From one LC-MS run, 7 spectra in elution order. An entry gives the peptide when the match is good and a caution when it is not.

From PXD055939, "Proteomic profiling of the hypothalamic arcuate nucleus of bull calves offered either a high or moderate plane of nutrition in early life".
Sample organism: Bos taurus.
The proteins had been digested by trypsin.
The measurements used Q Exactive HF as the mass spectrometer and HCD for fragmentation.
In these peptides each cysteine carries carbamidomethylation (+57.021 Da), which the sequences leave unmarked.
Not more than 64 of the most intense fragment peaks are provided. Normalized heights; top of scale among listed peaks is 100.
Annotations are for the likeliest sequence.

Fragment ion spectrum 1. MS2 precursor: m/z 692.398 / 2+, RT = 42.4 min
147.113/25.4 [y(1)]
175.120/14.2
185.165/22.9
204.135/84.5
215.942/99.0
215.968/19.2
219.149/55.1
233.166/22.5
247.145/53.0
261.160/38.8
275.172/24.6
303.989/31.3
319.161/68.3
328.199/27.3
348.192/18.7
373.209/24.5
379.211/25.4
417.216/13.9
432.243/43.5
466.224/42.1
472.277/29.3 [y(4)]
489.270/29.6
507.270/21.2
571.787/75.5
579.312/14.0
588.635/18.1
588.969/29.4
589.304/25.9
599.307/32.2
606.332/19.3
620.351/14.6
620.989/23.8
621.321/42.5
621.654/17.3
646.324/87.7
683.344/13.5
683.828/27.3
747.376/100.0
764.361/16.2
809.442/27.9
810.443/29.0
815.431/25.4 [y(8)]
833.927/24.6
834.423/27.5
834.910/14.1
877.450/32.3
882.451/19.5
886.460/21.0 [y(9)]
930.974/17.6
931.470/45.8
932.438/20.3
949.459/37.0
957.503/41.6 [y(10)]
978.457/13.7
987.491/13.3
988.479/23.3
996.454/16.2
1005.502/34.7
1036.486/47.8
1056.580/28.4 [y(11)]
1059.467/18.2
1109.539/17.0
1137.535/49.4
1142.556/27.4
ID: LGRVAANASAPDLK picked at isotope +1
How sure: tentative, 45%

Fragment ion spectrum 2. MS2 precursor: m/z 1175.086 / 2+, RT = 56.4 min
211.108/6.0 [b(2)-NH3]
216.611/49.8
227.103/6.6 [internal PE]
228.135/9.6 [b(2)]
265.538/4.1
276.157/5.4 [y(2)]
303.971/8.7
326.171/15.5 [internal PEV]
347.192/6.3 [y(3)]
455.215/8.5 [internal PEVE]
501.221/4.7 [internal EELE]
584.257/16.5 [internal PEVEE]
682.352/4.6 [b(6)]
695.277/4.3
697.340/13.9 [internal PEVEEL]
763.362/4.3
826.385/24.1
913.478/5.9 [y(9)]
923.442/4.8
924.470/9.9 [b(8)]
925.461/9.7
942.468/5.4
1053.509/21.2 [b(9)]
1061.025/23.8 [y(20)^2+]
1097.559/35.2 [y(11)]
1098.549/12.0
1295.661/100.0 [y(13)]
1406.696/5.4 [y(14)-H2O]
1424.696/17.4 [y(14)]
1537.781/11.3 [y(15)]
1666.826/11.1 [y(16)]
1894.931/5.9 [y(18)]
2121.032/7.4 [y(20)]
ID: VQPEVEELEPTPSGPGQQVAEK picked at isotope +1
How sure: good, 90%

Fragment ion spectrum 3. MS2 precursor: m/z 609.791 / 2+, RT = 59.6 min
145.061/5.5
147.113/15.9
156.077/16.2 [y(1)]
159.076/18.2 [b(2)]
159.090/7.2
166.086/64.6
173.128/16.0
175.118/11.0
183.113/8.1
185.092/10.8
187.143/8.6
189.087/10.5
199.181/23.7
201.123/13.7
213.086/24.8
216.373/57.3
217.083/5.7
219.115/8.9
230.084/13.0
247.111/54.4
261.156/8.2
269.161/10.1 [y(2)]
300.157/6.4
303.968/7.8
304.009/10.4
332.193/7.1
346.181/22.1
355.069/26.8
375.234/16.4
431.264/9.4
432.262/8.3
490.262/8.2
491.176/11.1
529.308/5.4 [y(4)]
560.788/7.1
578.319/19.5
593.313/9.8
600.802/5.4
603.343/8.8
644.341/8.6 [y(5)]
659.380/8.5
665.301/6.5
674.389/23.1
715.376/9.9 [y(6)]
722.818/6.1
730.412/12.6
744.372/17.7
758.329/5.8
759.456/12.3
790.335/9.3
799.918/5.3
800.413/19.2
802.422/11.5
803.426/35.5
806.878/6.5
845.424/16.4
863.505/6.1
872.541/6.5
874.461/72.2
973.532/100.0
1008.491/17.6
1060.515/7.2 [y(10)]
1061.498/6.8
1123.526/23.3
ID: SASGNSADFLLH
How sure: good, 90%

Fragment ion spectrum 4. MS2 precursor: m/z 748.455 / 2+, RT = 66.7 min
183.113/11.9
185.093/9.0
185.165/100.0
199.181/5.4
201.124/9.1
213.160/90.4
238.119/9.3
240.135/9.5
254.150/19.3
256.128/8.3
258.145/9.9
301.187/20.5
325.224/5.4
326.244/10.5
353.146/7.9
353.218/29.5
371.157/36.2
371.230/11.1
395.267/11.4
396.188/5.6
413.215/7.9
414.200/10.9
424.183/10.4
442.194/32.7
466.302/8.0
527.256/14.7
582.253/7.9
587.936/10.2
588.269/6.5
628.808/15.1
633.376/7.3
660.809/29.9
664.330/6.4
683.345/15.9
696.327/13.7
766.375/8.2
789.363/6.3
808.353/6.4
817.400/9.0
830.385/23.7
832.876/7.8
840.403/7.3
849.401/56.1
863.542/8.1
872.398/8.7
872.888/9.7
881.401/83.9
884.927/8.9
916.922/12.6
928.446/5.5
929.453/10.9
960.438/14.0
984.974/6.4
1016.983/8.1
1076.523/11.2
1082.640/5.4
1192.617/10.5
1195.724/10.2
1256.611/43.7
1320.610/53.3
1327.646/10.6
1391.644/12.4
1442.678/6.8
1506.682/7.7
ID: no confident match

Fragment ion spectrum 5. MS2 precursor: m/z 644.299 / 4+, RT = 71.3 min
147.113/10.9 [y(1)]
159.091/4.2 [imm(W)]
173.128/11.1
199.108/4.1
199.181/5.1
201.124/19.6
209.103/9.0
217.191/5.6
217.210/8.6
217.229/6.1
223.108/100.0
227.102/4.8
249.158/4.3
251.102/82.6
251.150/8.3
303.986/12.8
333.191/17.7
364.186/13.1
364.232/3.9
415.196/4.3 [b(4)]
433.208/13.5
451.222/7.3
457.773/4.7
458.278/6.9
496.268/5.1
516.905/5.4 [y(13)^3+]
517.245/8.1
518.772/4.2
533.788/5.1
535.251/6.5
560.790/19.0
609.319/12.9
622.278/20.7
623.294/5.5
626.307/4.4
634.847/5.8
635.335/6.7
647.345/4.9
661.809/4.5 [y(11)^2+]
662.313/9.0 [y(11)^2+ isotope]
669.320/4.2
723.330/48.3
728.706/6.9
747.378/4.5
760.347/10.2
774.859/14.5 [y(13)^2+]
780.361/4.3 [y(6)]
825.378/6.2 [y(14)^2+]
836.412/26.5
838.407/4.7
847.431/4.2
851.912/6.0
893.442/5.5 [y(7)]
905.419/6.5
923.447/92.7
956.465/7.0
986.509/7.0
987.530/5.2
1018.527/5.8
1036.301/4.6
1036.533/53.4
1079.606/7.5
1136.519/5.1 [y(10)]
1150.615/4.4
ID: QASQNFTFTPEWGADLHTEHEK picked at isotope +1
How sure: good, 85%

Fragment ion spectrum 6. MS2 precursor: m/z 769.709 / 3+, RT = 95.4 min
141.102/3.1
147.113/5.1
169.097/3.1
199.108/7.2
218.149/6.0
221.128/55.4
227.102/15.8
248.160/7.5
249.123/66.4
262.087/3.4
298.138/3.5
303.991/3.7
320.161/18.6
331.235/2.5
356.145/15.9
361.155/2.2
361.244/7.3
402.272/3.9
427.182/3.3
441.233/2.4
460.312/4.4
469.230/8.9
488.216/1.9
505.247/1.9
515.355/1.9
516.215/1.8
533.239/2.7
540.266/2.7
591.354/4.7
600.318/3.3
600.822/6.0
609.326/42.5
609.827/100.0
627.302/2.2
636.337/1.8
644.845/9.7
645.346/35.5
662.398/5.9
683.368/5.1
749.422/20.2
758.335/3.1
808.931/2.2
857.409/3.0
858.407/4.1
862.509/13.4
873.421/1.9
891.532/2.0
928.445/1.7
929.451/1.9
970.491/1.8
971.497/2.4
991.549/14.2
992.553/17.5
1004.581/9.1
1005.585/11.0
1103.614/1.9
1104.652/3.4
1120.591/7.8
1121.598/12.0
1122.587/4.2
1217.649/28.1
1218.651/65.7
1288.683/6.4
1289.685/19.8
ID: no peptide assigned

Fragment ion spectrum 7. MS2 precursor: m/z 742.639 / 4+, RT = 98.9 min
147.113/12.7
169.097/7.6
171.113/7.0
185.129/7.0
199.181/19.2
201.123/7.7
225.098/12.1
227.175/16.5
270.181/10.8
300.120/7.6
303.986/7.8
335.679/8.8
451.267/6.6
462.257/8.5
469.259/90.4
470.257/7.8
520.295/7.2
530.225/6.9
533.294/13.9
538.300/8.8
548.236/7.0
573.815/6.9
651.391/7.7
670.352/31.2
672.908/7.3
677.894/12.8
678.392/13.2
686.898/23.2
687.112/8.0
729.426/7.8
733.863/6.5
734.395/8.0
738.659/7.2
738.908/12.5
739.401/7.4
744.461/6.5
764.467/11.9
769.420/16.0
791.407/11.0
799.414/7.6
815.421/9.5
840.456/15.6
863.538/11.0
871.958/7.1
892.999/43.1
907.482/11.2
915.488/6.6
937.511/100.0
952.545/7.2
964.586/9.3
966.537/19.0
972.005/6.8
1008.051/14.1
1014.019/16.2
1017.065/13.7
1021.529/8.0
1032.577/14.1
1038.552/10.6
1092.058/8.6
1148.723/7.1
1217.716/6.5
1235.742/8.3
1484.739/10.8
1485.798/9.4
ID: none found